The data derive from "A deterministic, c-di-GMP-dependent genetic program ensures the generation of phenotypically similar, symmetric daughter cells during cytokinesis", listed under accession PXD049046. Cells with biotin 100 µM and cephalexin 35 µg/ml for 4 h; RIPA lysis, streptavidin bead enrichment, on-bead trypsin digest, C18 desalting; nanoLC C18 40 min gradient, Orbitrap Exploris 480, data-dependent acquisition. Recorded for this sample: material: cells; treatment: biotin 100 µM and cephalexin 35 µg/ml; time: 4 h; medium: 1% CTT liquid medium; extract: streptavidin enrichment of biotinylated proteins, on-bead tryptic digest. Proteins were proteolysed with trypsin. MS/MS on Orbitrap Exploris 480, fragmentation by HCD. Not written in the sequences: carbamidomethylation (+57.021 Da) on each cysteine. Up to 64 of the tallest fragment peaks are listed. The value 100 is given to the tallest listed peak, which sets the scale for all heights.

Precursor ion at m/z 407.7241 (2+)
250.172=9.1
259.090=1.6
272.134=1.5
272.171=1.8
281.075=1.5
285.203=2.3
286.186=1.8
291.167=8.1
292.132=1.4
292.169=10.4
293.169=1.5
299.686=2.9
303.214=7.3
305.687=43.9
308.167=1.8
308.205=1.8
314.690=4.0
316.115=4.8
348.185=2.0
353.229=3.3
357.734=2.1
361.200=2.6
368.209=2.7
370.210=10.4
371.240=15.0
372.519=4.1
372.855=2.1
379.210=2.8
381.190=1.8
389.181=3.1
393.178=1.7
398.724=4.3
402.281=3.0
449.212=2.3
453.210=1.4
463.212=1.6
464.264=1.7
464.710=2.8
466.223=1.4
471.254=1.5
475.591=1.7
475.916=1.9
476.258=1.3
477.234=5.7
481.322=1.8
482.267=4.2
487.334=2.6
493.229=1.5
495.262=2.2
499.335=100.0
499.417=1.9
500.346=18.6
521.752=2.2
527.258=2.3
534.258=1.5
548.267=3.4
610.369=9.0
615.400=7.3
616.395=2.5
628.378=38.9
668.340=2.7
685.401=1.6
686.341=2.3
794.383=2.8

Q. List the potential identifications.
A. GEEPVRK, probability 0.99

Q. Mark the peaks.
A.
250.172  y4 2+
259.090  int. EE
285.203  y2-H2O
286.186  y2-NH3
303.214  y2
305.687  y5-H2O 2+
314.690  y5 2+
316.115  b3
353.229  int. PVR
370.210  y6-H2O 2+
379.210  y6 2+
398.724  precursor-H2O 2+
402.281  y3
481.322  y4-H2O
499.335  y4
610.369  y5-H2O
628.378  y5
668.340  b6

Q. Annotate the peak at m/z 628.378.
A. Peak at m/z 628.378, assigned y5: the last 5 residues (EPVRK), charge 1+.

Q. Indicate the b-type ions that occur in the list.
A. b3 and b6.

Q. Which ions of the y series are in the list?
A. y2, y3, y4, y5 and y6.

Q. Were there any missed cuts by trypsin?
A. Missed cleavages: 1; C-terminal to R6.